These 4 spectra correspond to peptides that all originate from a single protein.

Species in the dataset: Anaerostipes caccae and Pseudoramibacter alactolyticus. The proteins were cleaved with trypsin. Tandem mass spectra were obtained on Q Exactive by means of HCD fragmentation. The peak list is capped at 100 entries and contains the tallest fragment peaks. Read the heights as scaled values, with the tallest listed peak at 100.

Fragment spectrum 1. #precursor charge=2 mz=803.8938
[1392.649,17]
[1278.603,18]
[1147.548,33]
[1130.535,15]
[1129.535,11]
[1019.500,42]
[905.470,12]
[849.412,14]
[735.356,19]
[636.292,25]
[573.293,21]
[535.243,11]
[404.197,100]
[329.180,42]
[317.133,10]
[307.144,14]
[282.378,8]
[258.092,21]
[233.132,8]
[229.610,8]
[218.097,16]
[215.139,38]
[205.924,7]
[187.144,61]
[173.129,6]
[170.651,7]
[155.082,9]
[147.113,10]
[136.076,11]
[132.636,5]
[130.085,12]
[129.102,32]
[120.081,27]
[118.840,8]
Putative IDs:
1. TLNMQGLNVTMPC[+57.0215]K	confident
Fragment matches: {"129.102": "y1-H2O", "130.085": "y1-NH3", "147.113": "y1", "187.144": "a2", "215.139": "b2", "258.092": "internal PC[+57.0215]", "307.144": "y2", "329.180": "b3", "404.197": "y3", "535.243": "y4", "636.292": "y5", "735.356": "y6", "1019.500": "y9", "1130.535": "y10-NH3", "1147.548": "y10", "1278.603": "y11", "1392.649": "y12"}

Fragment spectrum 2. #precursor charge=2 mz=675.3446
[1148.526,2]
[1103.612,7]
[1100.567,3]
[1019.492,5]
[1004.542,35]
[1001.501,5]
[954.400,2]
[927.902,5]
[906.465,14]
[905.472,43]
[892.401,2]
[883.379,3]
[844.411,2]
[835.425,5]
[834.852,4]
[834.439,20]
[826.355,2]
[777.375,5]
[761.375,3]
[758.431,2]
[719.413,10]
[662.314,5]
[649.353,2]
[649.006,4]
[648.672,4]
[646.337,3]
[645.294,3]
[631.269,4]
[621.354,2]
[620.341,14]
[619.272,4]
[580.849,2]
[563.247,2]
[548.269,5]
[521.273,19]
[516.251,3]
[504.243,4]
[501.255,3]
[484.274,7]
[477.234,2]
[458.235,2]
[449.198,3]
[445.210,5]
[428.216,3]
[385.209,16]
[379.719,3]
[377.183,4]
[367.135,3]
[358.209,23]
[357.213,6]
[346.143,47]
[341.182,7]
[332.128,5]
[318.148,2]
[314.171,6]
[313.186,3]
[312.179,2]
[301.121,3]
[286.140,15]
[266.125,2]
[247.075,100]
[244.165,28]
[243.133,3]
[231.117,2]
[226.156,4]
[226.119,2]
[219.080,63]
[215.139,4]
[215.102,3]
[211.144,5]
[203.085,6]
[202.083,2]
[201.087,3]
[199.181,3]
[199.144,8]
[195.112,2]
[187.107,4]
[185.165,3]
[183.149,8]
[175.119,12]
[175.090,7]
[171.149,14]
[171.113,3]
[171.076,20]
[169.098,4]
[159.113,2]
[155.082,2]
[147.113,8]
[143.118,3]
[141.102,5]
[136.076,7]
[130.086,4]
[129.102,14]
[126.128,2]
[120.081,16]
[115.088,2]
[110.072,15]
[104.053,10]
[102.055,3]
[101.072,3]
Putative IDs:
1. DMVVADVVYNPK	confident
Fragment matches: {"104.053": "M immonium", "129.102": "y1-H2O", "130.086": "y1-NH3", "136.076": "Y immonium", "143.118": "internal VA-CO", "147.113": "y1", "171.113": "internal VA", "171.149": "internal VV-CO", "187.107": "internal DV-CO", "199.144": "internal VV", "215.102": "internal DV", "219.080": "a2", "226.156": "y2-H2O", "231.117": "internal MV", "244.165": "y2", "247.075": "b2", "286.140": "internal VAD", "314.171": "internal DVV", "318.148": "a3", "341.182": "y3-NH3", "346.143": "b3", "358.209": "y3", "377.183": "internal VYN", "385.209": "internal VVAD", "445.210": "b4", "477.234": "internal DVVY", "504.243": "y4-NH3", "516.251": "b5", "521.273": "y4", "620.341": "y5", "631.269": "b6", "719.413": "y6", "834.439": "y7", "905.472": "y8", "1004.542": "y9", "1103.612": "y10"}

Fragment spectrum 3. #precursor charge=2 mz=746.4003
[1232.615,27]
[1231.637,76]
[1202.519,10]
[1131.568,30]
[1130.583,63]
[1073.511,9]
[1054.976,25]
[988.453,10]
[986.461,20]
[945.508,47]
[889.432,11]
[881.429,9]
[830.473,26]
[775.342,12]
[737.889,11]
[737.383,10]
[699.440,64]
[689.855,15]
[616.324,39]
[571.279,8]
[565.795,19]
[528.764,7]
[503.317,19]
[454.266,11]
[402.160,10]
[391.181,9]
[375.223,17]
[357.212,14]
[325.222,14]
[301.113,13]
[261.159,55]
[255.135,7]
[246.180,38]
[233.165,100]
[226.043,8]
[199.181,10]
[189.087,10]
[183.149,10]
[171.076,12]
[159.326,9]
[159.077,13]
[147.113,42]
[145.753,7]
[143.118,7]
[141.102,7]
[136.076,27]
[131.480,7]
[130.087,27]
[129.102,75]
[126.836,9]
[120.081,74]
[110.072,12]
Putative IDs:
1. LFTGQDMPVKEVK	confident
Fragment matches: {"120.081": "F immonium", "129.102": "y1-H2O", "130.087": "y1-NH3", "147.113": "y1", "159.077": "internal TG", "233.165": "a2", "246.180": "y2", "261.159": "b2", "301.113": "internal GQD", "325.222": "internal PVK", "357.212": "y3-H2O", "375.223": "y3", "402.160": "internal TGQD", "454.266": "internal PVKE", "503.317": "y4", "565.795": "y10(2+)", "616.324": "y11(2+)", "689.855": "y12(2+)", "699.440": "y6", "737.383": "prec-H2O(2+)", "737.889": "prec-NH3(2+)", "775.342": "b7-H2O", "830.473": "y7", "945.508": "y8", "1130.583": "y10", "1231.637": "y11"}

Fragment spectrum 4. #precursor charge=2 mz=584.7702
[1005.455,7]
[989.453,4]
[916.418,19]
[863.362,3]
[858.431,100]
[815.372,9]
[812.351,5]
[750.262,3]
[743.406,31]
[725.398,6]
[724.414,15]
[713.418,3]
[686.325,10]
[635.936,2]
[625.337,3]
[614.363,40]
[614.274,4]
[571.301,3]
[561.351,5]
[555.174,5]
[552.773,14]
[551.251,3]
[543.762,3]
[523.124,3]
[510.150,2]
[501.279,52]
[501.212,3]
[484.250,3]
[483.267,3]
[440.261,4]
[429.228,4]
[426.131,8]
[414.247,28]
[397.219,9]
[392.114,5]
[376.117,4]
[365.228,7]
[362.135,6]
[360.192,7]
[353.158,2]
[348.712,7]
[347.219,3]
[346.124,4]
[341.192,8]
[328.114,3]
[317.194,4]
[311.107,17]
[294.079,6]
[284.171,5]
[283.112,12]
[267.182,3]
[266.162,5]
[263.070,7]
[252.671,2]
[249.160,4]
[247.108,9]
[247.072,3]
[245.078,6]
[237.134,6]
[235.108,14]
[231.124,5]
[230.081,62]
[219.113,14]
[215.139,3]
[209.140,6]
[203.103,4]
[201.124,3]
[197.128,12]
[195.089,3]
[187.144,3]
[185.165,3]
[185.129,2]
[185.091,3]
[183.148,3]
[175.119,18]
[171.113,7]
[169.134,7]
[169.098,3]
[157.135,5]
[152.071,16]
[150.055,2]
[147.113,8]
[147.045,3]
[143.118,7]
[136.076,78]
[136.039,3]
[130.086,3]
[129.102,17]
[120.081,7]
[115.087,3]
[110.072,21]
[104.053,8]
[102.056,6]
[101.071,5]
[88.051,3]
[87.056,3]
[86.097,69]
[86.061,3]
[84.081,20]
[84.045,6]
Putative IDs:
1. YM[+15.9949]DELSPAAR	confident
Fragment matches: {"84.045": "E-H2O immonium", "86.097": "L/I immonium", "102.056": "E immonium", "104.053": "M immonium", "136.076": "Y immonium", "169.098": "internal PA", "175.119": "y1", "185.091": "internal SP", "201.124": "internal LS", "245.078": "internal DE", "247.108": "b2-CH4SO", "263.070": "internal M[+15.9949]D", "283.112": "a2", "311.107": "b2", "317.194": "y3", "362.135": "b3-CH4SO", "392.114": "internal M[+15.9949]DE", "397.219": "y4-NH3", "414.247": "y4", "426.131": "b3", "483.267": "y5-H2O", "484.250": "y5-NH3", "501.279": "y5", "552.773": "prec-CH4SO(2+)", "555.174": "b4", "614.363": "y6", "725.398": "y7-H2O", "743.406": "y7", "858.431": "y8"}

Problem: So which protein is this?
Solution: Shikimate dehydrogenase (NADP(+)) (aroE, B0ME96, Anaerostipes caccae).

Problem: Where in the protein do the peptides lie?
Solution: TLNMQGLNVTMPCK (60-73), YMDELSPAAR (79-88), DMVVADVVYNPK (229-240), LFTGQDMPVKEVK (272-284).

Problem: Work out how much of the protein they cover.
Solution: The protein has 289 residues and they cover 49 of them (17%).